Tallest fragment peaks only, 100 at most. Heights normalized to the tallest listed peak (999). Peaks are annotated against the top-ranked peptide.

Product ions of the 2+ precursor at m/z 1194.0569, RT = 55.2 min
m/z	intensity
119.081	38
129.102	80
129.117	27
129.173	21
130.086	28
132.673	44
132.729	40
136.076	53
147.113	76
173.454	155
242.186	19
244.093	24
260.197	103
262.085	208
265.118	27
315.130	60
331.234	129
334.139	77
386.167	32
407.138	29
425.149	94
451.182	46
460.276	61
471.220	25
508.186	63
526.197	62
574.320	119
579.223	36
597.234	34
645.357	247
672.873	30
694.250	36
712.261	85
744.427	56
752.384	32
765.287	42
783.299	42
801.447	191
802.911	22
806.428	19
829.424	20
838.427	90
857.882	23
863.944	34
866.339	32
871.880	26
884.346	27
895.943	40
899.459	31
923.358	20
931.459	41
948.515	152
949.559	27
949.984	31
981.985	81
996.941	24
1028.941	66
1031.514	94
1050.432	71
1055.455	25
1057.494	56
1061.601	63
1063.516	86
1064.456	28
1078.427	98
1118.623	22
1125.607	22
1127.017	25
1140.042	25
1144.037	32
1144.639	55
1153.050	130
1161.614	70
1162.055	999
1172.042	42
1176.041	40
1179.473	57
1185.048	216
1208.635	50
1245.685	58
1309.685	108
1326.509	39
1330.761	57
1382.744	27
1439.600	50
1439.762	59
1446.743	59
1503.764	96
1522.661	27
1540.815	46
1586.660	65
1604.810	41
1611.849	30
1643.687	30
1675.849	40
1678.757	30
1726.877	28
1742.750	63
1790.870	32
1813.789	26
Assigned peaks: y1 at 147.11 | y2 at 260.20 | y3 at 331.23 | y4 at 460.28 | y5 at 574.32 | y6 at 645.36 | y7 at 744.43 | y8 at 801.45 | y9 at 948.52 | y10 at 1061.60 | y11 at 1208.64 | y12 at 1309.69 | y13 at 1446.74 | y14 at 1503.76 | y14²⁺ at 752.38 | y15 at 1604.81 | y15²⁺ at 802.91 | y16 at 1675.85 | y16²⁺ at 838.43 | y17 at 1790.87 | y17²⁺ at 895.94 | y18²⁺ at 931.46 | y19²⁺ at 981.99 | y20²⁺ at 1063.52 | b2 at 262.09 | b3 at 425.15 | b4 at 526.20 | b5 at 597.23 | b6 at 712.26 | b7 at 783.30 | b8 at 884.35 | b10 at 1078.43 | b11 at 1179.47 | b12 at 1326.51 | b13 at 1439.60 | b14 at 1586.66 | b15 at 1643.69 | b16 at 1742.75 | b16²⁺ at 871.88 | b17 at 1813.79 | b19²⁺ at 1028.94 | b20²⁺ at 1064.46 | y1-H2O at 129.10 | y1-NH3 at 130.09 | y2-H2O at 242.19 | y11-CH4SO at 1144.64 | y12-CH4SO at 1245.69 | y13-CH4SO at 1382.74 | y14-CH4SO at 1439.76 | y15-CH4SO at 1540.82 | y16-CH4SO at 1611.85 | y16-CH4SO²⁺ at 806.43 | y16-H2O²⁺ at 829.42 | y17-CH4SO at 1726.88 | y17-CH4SO²⁺ at 863.94 | y18-CH4SO²⁺ at 899.46 | y19-CH4SO²⁺ at 949.98 | y20-CH4SO²⁺ at 1031.51 | b3-H2O at 407.14 | b4-H2O at 508.19 | b5-H2O at 579.22 | b6-H2O at 694.25 | b7-H2O at 765.29 | b8-H2O at 866.34 | b9-H2O at 923.36 | b14-CH4SO at 1522.66 | b16-CH4SO at 1678.76 | b20-H2O²⁺ at 1055.46 | a10 at 1050.43 | p-CH4SO²⁺ at 1162.06 | p-H2O²⁺ at 1185.05 | internal NE at 244.09 | internal YT at 265.12 | internal ANE at 315.13 | internal ANEA at 386.17 | internal YTAD at 451.18 | imm. Y at 136.08
Putative peptide: TC[Carbamidomethyl]YTADATGHTM[Oxidation]LFGVANEALK (confidence 0.99)
Elemental formula: C102H159N27O35S2 | Calculated mass: 2386.0933 Da | Error: +2.5 ppm | Share of listed intensity explained: 84% | Backbone bonds with an ion: 20 of 21 | Source protein: Fumarate reductase flavoprotein subunit (frdA, A0AA86AJI6) | Position in protein: 149-170 | Protein's organism: Sulfurospirillum multivorans | Precursor neutral mass: 2386.099 Da

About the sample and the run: The study's record names Sulfurospirillum multivorans and Sulfurospirillum cavolei NBRC 109482. Enzyme used for proteolysis: trypsin. Tandem mass spectra were obtained on Orbitrap Fusion by means of HCD fragmentation.